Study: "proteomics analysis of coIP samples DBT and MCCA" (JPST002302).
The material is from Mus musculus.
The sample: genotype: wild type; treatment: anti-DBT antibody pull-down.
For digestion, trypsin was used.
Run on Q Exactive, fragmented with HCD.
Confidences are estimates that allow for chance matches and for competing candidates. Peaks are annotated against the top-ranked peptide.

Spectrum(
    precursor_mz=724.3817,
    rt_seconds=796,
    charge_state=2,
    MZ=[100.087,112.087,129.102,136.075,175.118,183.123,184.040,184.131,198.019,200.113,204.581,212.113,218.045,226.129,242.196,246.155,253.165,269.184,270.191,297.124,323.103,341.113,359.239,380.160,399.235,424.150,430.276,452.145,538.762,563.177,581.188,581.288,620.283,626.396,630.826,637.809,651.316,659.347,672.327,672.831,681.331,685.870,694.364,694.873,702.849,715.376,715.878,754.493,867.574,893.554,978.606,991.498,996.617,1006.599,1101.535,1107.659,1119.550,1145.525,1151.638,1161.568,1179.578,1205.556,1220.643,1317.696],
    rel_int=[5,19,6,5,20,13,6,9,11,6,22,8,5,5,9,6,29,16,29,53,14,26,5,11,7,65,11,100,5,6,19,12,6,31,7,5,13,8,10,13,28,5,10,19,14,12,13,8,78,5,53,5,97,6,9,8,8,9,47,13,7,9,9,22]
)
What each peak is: b3 at 452.145; y9 at 996.617; y8 at 867.574; a3 at 424.150; y9-H2O at 978.606; y6 at 626.396; b2-NH3 at 253.165; b2 at 270.191; y1 at 175.118; imm R-NH3 at 112.087; b4 at 581.188; p-H2O^2+i at 715.878; p-H2O^2 at 715.376; y4 at 430.276; a2 at 242.196; y7 at 754.493; y2 at 246.155; b4-H2O at 563.177; y3 at 359.239
Top candidate: LREELKPVALAR and an iron(III) ion in place of three protons (+52.911 Da), position not fixed by the fragments
Match probability: 90%
Protein match: Lipoamide acyltransferase component of branched-chain alpha-keto acid dehydrogenase complex, mitochondrial (Dbt, P53395) | Taxon: Mus musculus | Measured neutral mass: 1446.749 Da